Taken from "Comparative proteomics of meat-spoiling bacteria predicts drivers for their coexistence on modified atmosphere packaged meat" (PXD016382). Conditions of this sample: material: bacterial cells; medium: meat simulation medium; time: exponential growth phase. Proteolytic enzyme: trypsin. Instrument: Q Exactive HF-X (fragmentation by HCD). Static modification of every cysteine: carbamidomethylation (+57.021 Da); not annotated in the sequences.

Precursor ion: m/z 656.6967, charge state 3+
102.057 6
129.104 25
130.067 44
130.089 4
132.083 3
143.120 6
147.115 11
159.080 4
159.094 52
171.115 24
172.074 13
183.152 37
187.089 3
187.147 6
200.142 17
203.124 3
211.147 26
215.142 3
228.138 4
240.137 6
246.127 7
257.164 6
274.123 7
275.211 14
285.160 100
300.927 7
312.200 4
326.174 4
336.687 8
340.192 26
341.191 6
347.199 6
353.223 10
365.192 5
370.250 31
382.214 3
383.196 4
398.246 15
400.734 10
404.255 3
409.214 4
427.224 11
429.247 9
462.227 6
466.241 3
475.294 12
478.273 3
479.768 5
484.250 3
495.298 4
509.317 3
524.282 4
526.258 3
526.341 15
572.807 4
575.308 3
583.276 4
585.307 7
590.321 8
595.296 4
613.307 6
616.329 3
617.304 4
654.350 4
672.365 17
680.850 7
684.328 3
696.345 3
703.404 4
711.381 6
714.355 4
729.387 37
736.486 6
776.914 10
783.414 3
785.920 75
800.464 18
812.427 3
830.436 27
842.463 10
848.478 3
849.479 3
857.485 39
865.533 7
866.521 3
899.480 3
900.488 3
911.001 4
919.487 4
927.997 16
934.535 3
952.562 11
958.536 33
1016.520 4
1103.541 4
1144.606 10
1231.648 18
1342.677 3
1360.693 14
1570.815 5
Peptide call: IGNLPIESWTGPLDAEKK (confidence 99%)
Mods: none
Calculated monoisotopic mass: 1967.0364 Da
Mass error: +16.2 ppm
Intensity explained: 71%
Bonds covered: 17 of 17
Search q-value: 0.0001
Residues whose order the peaks leave open: none
Assignments:
147.115: y1
275.211: y2
404.255: y3
475.294: y4
590.321: y5
703.404: y6
800.464: y7
400.734: y7++
857.485: y8
429.247: y8++
958.536: y9
479.768: y9++
1144.606: y10
572.807: y10++
1231.648: y11
616.329: y11++
1360.693: y12
680.850: y12++
785.920: y14++
842.463: y15++
899.480: y16++
927.997: y17++
171.115: b2
285.160: b3
398.246: b4
495.298: b5
129.104: y1-H2O
130.089: y1-NH3
1342.677: y12-H2O
776.914: y14-H2O++
919.487: y17-NH3++
478.273: b5-NH3
143.120: a2
257.164: a3
370.250: a4
159.080: internal TG
172.074: internal GN
183.152: internal LP-CO
200.142: internal NL-CO
211.147: internal LP
228.138: internal NL
246.127: internal SW-CO
274.123: internal SW
326.174: internal PLD
340.192: internal PIE
382.214: internal GNLP
383.196: internal GPLD
427.224: internal PIES
526.258: internal PLDAE
613.307: internal PIESW
654.350: internal PLDAEK
714.355: internal PIESWT
102.057: immonium E
159.094: immonium W